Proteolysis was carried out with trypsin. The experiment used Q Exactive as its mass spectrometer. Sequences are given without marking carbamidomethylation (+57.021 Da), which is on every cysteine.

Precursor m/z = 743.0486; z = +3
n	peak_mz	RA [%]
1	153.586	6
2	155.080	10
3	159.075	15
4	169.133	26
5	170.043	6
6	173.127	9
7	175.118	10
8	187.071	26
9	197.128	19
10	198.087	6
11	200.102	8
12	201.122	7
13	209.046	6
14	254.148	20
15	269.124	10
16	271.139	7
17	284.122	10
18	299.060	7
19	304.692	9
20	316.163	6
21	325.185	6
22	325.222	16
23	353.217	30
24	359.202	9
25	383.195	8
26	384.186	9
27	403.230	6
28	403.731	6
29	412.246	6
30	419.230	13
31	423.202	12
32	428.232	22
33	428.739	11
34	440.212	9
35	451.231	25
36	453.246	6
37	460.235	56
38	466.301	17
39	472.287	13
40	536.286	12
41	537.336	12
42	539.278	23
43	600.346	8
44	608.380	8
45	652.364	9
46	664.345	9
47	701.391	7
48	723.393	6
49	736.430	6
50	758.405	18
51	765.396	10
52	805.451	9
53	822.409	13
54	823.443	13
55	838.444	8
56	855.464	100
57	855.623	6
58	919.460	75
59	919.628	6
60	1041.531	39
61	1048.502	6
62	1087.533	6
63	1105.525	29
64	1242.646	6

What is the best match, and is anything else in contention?
1) GEPVGVIAAQSIGEPGTQLTM[+15.9949]R - 99%

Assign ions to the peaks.
855.464: y8-CH4SO+
919.460: y8+
460.235: y8++
1041.531: y10-CH4SO+
353.217: internal PVGV
1105.525: y10+
187.071: b2+
451.231: y8-H2O++
539.278: b6+
254.148: internal PVG
466.301: internal PVGVI
159.075: a2+
822.409: y7+
472.287: y4-CH4SO+
536.286: y4+
423.202: y3+
537.336: internal PVGVIA
284.122: b3+
765.396: y6+
175.118: y1+
652.364: b7+
384.186: internal PGTQ
664.345: y5+
359.202: y3-CH4SO+
440.212: b5+
383.195: b4+
600.346: y5-CH4SO+
271.139: internal AAQ
701.391: y6-CH4SO+
723.393: b8+
1048.502: y9+

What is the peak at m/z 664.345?
The annotation at m/z 664.345 is y5+, which stands for the last 5 residues (QLTMR), charge 1+.

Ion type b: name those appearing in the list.
b2, b3, b4, b5, b6, b7 and b8.

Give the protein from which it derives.
DNA-directed RNA polymerase subunit beta' (rpoC, A0A0K2G9J9), residues 894 to 915.

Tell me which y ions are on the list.
y1, y3, y4, y5, y6, y7, y8, y9 and y10.